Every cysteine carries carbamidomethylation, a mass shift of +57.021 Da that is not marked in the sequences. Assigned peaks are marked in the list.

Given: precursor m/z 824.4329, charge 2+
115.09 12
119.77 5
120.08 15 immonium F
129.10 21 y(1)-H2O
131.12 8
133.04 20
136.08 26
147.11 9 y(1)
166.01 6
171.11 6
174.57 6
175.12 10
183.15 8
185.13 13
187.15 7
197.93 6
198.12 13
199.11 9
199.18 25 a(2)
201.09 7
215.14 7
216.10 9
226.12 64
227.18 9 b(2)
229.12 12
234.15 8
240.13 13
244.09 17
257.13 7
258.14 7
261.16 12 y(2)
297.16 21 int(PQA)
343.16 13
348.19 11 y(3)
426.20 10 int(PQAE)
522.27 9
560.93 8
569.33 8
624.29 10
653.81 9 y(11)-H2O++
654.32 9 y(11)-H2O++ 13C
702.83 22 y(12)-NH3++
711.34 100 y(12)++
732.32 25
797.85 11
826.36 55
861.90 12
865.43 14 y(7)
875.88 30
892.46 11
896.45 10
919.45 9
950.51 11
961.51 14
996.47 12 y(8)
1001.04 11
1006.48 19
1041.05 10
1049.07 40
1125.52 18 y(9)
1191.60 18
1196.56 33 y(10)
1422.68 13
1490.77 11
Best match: LLPQAEMFEQLSNK
Certainty: 99%
Other candidates: n/a
Modified residues: none
Formula: C73H118N18O23S
Calculated monoisotopic mass: 1646.8338 Da
Share of listed intensity explained: 34%
Bond coverage: 8 of 13
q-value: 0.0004
Species: Mus musculus

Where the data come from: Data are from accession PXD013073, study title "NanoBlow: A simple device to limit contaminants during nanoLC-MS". The sample was prepared from Mus musculus. Experimental condition: material: brain tryptic digest; dose: 100 ng peptide injected. Digest: trypsin. Fragmentation by HCD; spectra measured on Q Exactive.